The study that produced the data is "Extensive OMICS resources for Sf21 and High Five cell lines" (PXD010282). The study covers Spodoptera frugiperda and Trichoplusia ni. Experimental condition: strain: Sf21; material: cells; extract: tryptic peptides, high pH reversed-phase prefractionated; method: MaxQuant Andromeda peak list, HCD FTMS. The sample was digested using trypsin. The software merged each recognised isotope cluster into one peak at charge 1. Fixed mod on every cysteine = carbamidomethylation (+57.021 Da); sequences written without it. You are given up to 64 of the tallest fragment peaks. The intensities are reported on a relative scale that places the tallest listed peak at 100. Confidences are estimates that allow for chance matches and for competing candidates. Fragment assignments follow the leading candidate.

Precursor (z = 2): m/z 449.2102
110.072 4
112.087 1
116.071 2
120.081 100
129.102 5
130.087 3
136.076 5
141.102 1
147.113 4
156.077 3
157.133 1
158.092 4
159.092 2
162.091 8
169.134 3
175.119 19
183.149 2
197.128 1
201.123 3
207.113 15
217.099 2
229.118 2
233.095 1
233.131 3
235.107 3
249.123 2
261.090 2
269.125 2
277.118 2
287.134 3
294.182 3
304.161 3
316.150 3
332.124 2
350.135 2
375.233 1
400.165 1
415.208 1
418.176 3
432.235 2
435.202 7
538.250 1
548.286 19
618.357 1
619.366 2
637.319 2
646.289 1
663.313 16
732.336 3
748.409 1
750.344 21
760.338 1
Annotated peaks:
  112.087 imm(R-NH3)
  120.081 imm(F)
  158.092 y1-NH3
  175.119 y1
  201.123 internal DL-CO
  207.113 a2
  217.099 b2-H2O
  229.118 internal DL
  233.095 internal ME-CO
  235.107 b2
  261.090 internal ME
  287.134 y2-NH3
  304.161 y2
  316.150 internal SDL
  332.124 b3-H2O
  350.135 b3
  418.176 y3-NH3
  435.202 y3
  548.286 y4
  646.289 y5-NH3
  663.313 y5
  732.336 y6-H2O
  750.344 y6
Matches: {"FSDLMER": "confident"}
Theoretical neutral mass: 896.4062 Da; Intensity explained: 77%; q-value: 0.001; Neutral mass: 896.406 Da; Residues the ladder does not order: none